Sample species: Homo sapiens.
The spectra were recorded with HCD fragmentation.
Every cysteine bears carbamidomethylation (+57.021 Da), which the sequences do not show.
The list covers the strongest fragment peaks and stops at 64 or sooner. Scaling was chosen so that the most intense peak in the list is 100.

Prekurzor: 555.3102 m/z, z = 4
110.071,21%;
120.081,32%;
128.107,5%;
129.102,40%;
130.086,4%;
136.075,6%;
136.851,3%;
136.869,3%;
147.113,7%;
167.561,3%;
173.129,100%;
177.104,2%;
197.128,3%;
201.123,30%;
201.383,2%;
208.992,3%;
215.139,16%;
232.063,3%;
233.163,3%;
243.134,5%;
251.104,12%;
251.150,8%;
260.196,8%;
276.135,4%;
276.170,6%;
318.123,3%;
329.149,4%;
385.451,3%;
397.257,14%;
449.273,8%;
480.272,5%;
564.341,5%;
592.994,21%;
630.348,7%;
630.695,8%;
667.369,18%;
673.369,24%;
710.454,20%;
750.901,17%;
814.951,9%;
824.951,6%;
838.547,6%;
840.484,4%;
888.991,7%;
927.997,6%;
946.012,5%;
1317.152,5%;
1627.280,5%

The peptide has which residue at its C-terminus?
Lysine, i.e. K.

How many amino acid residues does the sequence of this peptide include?
18 residues in total.

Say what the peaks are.
147.113: y1
260.196: y2
397.257: y3
710.454: y6
838.547: y7
750.901: y12++
814.951: y13++
630.348: y15+++
673.369: y16+++
201.123: b2
129.102: y1-H2O
130.086: y1-NH3
173.129: a2
215.139: int. EL-CO
243.134: int. EL
251.150: int. LH
276.135: int. FQ
276.170: int. FK
110.071: immonium H
120.081: immonium F

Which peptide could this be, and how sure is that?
{"TVELFKFQEEEKSLLHLK": "almost certain"}

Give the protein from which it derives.
Serum paraoxonase/arylesterase 1 (PON1, P27169), residues 140 to 157.

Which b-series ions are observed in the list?
b2.

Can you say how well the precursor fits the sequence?
Referenced to the computed m/z of 555.3084, the error is +3.2 ppm.